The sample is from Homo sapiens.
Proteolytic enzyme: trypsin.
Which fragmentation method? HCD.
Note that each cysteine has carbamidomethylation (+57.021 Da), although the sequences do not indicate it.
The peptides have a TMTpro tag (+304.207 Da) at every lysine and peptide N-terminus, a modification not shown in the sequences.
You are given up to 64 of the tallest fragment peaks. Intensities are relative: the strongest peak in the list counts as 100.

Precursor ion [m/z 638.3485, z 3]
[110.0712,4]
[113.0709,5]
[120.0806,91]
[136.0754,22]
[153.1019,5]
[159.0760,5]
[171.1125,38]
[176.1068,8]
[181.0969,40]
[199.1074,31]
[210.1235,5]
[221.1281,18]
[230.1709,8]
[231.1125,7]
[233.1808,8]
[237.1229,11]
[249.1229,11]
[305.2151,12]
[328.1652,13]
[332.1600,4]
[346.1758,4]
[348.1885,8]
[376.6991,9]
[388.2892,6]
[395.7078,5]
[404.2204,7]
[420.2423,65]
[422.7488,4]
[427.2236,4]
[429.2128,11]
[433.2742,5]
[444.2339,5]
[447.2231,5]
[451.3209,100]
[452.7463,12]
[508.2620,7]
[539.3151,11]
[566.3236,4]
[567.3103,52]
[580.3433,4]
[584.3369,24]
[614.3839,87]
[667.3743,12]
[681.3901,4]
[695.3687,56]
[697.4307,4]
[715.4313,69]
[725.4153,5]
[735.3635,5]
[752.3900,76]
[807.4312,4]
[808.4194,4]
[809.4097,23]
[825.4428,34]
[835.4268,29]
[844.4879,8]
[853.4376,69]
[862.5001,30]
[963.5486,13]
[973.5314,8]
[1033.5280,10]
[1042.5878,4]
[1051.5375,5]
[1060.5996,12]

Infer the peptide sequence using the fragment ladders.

The precursor m/z of 638.3485 at charge 3+ translates to a neutral mass of 1912.024 Da.

y series, C-terminal residue first, counted from water plus a proton (19.018):
y1 451.3209: +432.3031 = K(+304.21)
y2 614.3839: +163.0630 = Y
y3 715.4313: +101.0474 = T
y4 862.5001: +147.0688 = F
y5 963.5486: +101.0485 = T
y6 1060.5996: +97.0510 = P
Step from the final y ion to the whole peptide (MH+): 852.43 = a gap that this step does not resolve

Reading the b ions from the N-terminus, with a proton (1.007) as the start:
b1 420.2423: +419.2350 = D with the terminal +304.21
b2 567.3103: +147.0680 = F
b3 695.3687: +128.0584 = Q
b4 752.3900: +57.0213 = G
b5 853.4376: +101.0476 = T
b7 1051.5375: +198.0999 = a gap that fits P + T (order open)

Record: peptide DFQGTPTFTYK, matched; mass 1912.023 Da, calculated.

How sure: secure
Ions assigned:
451.32  y1+
614.38  y2+
715.43  y3+
862.50  y4+
963.55  y5+
1060.60  y6+
420.24  b1+
567.31  b2+
695.37  b3+
752.39  b4+
853.44  b5+
1051.54  b7+
844.49  y4-H2O+
422.75  y4-H2O++
1042.59  y6-H2O+
735.36  b4-NH3+
835.43  b5-H2O+
1033.53  b7-H2O+
539.32  a2+
667.37  a3+
825.44  a5+
159.08  internal-GT
171.11  internal-TP-CO
181.10  internal-TP-H2O
199.11  internal-TP
221.13  internal-TF-CO
231.11  internal-TF-H2O
249.12  internal-TF
328.17  internal-PTF-H2O
346.18  internal-PTF
447.22  internal-TPTF
120.08  immonium F
136.08  immonium Y
305.22  whole tag